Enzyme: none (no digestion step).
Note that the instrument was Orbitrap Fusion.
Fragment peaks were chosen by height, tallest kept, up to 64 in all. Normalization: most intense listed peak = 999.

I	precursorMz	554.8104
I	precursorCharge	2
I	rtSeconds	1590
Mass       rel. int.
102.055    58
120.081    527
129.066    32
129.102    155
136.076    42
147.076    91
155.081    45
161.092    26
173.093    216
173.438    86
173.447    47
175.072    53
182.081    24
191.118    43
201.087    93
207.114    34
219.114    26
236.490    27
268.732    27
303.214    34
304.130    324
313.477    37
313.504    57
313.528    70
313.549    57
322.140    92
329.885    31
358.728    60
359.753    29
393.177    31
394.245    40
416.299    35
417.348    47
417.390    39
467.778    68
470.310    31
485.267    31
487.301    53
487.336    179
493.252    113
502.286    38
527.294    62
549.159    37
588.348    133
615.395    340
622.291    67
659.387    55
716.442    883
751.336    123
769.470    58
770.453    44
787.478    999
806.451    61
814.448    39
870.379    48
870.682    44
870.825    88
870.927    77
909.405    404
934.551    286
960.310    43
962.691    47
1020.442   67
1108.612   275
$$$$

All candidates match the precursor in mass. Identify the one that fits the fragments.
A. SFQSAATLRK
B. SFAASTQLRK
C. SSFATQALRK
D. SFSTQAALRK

It's C: SSFATQALRK. b and y ions that find a matching peak: 2 for A, 2 for B, 13 for C and 7 for D.

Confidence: very high
Assigned peaks:
  120.081 immonium F
  129.102 y1-H2O+
  147.076 a2+
  155.081 int. AT-H2O
  173.093 int. AT
  175.072 b2+
  191.118 int. FA-CO
  219.114 int. FA
  303.214 y2+
  304.130 b3-H2O+
  322.140 b3+
  358.728 y6++
  393.177 b4+
  394.245 y7++
  416.299 y3+
  467.778 y8++
  470.310 y4-NH3+
  487.336 y4+
  502.286 y9-H2O++
  615.395 y5+
  716.442 y6+
  769.470 y7-H2O+
  770.453 y7-NH3+
  787.478 y7+
  934.551 y8+
  1108.612 prec+